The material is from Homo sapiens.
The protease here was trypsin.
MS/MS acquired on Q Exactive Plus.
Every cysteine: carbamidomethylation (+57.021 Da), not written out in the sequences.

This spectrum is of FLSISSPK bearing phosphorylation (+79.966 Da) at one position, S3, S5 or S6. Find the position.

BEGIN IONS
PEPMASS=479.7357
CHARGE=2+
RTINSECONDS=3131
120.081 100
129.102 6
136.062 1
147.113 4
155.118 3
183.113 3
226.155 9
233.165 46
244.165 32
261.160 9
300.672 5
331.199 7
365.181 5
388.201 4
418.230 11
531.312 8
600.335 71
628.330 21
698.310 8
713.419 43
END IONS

Site: S3. Peptide: FLS(+79.97)ISSPK. A fit to y_4 at 418.230 and y_5 at 531.312 is obtained with S3 and not with S5. Evidence: y_3 at 331.199, y_4 at 418.230 and y_5 at 531.312. Fits S3. Does not fit S6.

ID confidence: 99%
Peaks accounted for:
mz,ion
120.081,F immonium
129.102,y_1-H2O
147.113,y_1
226.155,y_2-H2O
233.165,a_2
244.165,y_2
261.160,b_2
300.672,y_6-H3PO4²⁺
331.199,y_3
418.230,y_4
531.312,y_5
600.335,y_6-H3PO4
698.310,y_6
713.419,y_7-H3PO4